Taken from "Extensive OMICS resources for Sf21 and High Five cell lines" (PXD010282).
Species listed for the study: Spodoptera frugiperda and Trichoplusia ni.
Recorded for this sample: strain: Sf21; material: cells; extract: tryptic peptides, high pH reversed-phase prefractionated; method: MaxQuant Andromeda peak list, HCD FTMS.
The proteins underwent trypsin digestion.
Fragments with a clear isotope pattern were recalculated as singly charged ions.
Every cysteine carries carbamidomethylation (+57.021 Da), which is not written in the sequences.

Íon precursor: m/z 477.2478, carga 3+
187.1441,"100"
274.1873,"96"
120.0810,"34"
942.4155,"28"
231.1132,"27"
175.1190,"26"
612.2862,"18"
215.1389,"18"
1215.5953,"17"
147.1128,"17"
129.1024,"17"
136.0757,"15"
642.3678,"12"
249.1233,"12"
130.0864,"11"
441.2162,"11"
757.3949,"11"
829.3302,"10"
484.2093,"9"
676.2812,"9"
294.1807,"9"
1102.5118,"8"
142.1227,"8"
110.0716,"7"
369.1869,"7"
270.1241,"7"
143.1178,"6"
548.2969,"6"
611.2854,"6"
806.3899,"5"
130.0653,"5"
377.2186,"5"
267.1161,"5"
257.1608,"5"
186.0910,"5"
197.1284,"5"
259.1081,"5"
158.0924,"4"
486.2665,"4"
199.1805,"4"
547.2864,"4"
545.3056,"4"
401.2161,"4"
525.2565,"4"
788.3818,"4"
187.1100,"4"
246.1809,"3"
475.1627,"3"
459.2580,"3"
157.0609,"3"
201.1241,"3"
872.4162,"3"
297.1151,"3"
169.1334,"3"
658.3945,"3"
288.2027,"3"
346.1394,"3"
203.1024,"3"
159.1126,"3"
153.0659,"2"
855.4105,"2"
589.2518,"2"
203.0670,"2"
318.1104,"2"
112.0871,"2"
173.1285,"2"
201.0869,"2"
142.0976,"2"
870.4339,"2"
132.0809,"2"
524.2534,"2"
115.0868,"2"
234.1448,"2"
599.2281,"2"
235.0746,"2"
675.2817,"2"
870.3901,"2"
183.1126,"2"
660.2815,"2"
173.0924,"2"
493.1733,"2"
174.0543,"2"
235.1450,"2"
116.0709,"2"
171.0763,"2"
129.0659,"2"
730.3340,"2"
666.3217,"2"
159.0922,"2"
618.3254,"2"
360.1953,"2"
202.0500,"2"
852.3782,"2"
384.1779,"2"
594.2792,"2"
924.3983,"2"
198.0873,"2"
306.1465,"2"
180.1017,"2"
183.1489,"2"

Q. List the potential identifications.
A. TIITEDDRPDVR - 99%

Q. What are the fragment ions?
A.
112.0871: immonium R-NH3
158.0924: y1-NH3
175.1190: y1
187.1441: a2
197.1284: b2-H2O
215.1389: b2
257.1608: y2-NH3
274.1873: y2
369.1869: int(DRP)
486.2665: y4
642.3678: y5
757.3949: y6
872.4162: y7
1102.5118: y9
1215.5953: y10

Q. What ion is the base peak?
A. The ion a2 gives the peak at m/z 187.1441; it corresponds to the first 2 residues (TI), charge 1+, minus CO.